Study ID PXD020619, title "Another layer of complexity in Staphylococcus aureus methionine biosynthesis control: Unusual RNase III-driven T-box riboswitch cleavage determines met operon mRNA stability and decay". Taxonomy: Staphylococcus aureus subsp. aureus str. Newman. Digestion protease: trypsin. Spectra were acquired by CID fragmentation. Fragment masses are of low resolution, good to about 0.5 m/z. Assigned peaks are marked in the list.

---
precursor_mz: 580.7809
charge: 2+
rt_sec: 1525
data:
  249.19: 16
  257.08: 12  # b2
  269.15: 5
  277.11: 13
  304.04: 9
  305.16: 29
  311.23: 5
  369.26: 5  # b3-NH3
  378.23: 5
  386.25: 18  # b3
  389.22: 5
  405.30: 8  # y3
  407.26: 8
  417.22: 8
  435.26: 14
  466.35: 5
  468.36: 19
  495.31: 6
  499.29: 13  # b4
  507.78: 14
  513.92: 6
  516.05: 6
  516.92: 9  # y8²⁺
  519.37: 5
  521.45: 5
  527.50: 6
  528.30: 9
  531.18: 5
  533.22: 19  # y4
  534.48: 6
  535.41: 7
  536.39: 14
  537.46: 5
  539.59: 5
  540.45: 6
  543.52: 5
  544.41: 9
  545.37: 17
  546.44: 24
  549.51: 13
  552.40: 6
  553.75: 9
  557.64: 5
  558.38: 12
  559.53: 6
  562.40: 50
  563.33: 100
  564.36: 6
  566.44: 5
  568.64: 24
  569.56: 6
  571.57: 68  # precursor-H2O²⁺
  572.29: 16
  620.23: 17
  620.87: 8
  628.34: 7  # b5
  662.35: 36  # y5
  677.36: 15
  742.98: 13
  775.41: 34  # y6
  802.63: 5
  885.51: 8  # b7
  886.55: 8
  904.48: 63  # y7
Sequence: [Carbamidomethyl]-AQEIEQETR (prob. 65%)